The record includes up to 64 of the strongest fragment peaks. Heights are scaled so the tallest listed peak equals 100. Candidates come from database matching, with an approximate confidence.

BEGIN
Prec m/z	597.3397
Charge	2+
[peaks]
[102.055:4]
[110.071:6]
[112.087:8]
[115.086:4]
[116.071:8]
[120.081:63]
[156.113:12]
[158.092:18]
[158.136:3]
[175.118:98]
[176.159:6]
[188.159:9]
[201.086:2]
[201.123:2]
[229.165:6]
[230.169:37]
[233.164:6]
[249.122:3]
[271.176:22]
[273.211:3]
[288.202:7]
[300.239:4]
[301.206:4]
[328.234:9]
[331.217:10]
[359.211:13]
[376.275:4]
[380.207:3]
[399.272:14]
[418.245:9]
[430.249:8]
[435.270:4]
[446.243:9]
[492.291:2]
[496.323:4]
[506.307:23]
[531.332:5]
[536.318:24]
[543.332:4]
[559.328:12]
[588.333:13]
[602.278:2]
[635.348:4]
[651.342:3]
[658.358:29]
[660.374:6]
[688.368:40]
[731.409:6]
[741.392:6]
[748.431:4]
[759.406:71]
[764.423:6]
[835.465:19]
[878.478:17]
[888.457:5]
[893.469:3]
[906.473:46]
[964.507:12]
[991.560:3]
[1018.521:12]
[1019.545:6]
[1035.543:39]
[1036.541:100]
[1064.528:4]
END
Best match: (tmt)-ESLEAFIR
Certainty: high, 99%
Modifications: a TMT 6/10/11-plex tag on the N-terminus
Formula: C51[13C]4H89N12[15N]O16
Error: -0.5 ppm
Matched intensity: 60%
Backbone bonds with an ion: 7 of 7
From protein: K Homology domain-containing protein (NEMVEDRAFT_v1g211503, A7SFJ6)
Position in protein: 401-408
Organism: Nematostella vectensis
Measured neutral mass: 1192.665 Da
Assigned peaks: immonium E at 102.055, immonium R-NH3 at 112.087, immonium F at 120.081, y(1)-NH3 at 158.092, y(1) at 175.118, internal EA at 201.086, internal SL at 201.123, intact tag at 230.169, y(2)-NH3 at 271.176, y(2) at 288.202, a(1) at 331.217, b(1) at 359.211, y(3) at 435.270, b(2) at 446.243, y(4) at 506.307, a(3) at 531.332, b(3) at 559.328, p-H2O 2+ at 588.333, y(5) at 635.348, a(4) at 660.374, b(4) at 688.368, y(6)-NH3 at 731.409, b(5)-H2O at 741.392, y(6) at 748.431, b(5) at 759.406, y(7) at 835.465, a(6) at 878.478, b(6)-H2O at 888.457, b(6) at 906.473

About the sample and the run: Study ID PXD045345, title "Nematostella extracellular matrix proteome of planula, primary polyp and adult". The biological material was derived from Nematostella vectensis. The digestion used trypsin. Instrument | Q Exactive.